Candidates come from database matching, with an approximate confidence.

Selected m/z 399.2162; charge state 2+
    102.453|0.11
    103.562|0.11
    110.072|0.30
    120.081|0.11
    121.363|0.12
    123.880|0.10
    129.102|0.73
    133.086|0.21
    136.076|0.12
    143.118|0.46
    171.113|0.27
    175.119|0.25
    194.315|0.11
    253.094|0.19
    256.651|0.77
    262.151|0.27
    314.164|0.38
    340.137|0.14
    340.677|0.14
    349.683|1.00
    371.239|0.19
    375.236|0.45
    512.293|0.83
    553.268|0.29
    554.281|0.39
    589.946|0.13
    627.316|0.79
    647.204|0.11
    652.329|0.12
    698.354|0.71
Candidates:
1. VADHLSR | very strong, 99%
Mods: none
Theoretical neutral mass: 796.4192 Da
Matched intensity: 69%
Bond coverage: 6 of 6
Source protein: Probable 2-methylcitrate dehydratase (PDH1, Q12428)
Protein positions: 148-154
Species: Saccharomyces cerevisiae
Measured neutral mass: 796.418 Da
Peptide ends: one end was not made by the enzyme
Ion assignments:
    102.453|0.11 = ?
    103.562|0.11 = ?
    110.072|0.30 = Imm-H
    120.081|0.11 = ?
    121.363|0.12 = ?
    123.880|0.10 = ?
    129.102|0.73 = ?
    133.086|0.21 = ?
    136.076|0.12 = ?
    143.118|0.46 = a2
    171.113|0.27 = b2
    175.119|0.25 = y1
    194.315|0.11 = ?
    253.094|0.19 = int(DH)
    256.651|0.77 = y4(2+)
    262.151|0.27 = y2
    314.164|0.38 = y5(2+)
    340.137|0.14 = ?
    340.677|0.14 = y6-18(2+)
    349.683|1.00 = y6(2+)
    371.239|0.19 = ?
    375.236|0.45 = y3
    512.293|0.83 = y4
    553.268|0.29 = ?
    554.281|0.39 = ?
    589.946|0.13 = ?
    627.316|0.79 = y5
    647.204|0.11 = ?
    652.329|0.12 = ?
    698.354|0.71 = y6

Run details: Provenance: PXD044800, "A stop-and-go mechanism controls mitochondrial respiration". Species: Saccharomyces cerevisiae. Sample conditions: material: mitochondria. Proteolytic enzyme: trypsin. Instrument | Orbitrap Exploris 480.